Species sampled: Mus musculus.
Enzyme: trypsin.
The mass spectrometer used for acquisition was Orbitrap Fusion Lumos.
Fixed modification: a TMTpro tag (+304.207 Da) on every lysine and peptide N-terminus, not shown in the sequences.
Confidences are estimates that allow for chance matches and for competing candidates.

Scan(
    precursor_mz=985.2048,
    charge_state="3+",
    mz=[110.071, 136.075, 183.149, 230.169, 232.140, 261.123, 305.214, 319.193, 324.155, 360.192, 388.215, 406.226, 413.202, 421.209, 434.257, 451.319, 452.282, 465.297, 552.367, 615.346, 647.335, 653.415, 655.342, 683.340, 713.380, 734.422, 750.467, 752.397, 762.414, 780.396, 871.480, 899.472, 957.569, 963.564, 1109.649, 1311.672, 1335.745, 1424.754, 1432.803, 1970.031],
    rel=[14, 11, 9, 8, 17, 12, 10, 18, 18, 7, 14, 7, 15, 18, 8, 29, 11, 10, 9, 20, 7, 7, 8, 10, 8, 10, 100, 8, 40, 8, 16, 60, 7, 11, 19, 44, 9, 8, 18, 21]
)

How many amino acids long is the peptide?
Length: 20 residues.

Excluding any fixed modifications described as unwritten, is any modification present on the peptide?
No, none to report.

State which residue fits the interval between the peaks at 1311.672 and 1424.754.
That is a gap of 113.082, so it matches leucine or isoleucine (L/I) (residue mass 113.084).

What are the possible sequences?
FYFHPISDLPPPEPYVPTTK - 0.99

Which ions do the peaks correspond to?
110.071 (immonium H) | 136.075 (immonium Y) | 261.123 (internal PY) | 305.214 (intact tag) | 324.155 (internal PPE) | 360.192 (internal PYV) | 413.202 (internal PISD) | 421.209 (internal PPPE) | 451.319 (y(1)) | 452.282 (b(1)) | 552.367 (y(2)) | 615.346 (b(2)) | 647.335 (b(8)-H2O²⁺) | 653.415 (y(3)) | 683.340 (internal PPEPYV) | 734.422 (a(3)) | 750.467 (y(4)) | 752.397 (b(10)-H2O²⁺) | 762.414 (b(3)) | 871.480 (a(4)) | 899.472 (b(4)) | 1109.649 (y(7)) | 1311.672 (b(8)) | 1335.745 (y(9)) | 1424.754 (b(9)) | 1432.803 (y(10))

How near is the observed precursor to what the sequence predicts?
Theory gives m/z 985.2047; the error is then +0.1 ppm.

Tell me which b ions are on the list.
b1, b2, b3, b4, b8 and b9.

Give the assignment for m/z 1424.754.
The annotation at m/z 1424.754 is b(9), which stands for the first 9 residues (FYFHPISDL), charge 1+.